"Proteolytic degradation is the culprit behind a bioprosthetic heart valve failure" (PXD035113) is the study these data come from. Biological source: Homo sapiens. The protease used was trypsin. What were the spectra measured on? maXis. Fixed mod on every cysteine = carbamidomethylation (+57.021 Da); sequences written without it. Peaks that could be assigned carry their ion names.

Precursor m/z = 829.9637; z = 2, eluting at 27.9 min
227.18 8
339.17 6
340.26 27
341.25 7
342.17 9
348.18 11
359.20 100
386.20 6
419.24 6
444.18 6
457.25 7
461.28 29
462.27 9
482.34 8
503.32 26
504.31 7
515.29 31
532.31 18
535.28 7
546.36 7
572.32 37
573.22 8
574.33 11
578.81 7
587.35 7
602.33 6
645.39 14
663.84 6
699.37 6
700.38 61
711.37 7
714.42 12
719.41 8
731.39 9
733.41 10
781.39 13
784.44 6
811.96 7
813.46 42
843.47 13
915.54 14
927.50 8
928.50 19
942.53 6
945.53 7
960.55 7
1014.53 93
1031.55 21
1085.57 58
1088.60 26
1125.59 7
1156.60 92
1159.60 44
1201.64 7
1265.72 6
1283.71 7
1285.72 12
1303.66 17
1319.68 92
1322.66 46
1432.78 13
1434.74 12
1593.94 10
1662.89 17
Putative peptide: unassigned
Observed mass: 1657.913 Da